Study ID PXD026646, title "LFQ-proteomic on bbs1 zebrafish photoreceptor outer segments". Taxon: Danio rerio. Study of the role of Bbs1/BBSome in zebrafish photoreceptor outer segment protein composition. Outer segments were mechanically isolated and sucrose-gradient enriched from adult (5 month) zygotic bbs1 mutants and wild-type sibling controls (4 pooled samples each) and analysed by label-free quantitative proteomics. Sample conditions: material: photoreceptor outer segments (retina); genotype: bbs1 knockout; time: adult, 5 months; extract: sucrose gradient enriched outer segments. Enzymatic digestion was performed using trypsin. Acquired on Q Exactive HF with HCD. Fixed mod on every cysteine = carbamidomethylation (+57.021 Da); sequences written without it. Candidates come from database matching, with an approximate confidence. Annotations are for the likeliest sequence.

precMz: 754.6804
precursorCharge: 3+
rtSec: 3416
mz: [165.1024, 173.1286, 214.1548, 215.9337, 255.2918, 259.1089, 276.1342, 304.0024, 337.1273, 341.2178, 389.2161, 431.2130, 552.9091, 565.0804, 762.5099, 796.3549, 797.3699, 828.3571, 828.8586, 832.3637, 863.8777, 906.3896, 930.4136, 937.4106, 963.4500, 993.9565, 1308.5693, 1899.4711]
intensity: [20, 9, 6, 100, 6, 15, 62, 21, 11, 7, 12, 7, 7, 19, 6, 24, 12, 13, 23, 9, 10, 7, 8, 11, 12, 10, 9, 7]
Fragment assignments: 259.1089 b2-NH3, 276.1342 b2, 389.2161 b3, 796.3549 y13-CH4SO²⁺, 828.3571 y13²⁺, 828.8586 y13²⁺ isotope, 863.8777 y14²⁺, 937.4106 y15²⁺, 993.9565 y16²⁺
Candidate peptides: {"FQIFAPNQQQM(+15.99)HVMDHM(+15.99)K": "about even, 50%", "FQIFAPNQQQMHVM(+15.99)DHM(+15.99)K": "less likely, 30%", "FQIFAPNQQQM(+15.99)HVM(+15.99)DHMK": "less likely, 10%"}
Observed mass: 2261.019 Da